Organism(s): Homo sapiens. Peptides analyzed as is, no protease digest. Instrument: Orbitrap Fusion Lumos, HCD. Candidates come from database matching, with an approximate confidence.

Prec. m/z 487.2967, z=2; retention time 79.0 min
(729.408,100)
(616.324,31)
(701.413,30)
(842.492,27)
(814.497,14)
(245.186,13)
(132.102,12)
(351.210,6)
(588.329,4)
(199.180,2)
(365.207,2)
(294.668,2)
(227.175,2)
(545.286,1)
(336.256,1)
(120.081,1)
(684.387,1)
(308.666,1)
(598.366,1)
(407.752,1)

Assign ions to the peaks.
b7 729.41 | b6 616.32 | a7 701.41 | b8 842.49 | a8 814.50 | y2 245.19 | y1 132.10 | a6 588.33 | b7^2 365.21 | y2-H2O 227.18 | b5 545.29 | b6^2 308.67

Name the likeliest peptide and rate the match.
MRSLGALLL, 90%; alternatively M(ox)QRLALIL, 5%

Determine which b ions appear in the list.
b5, b6, b7 and b8.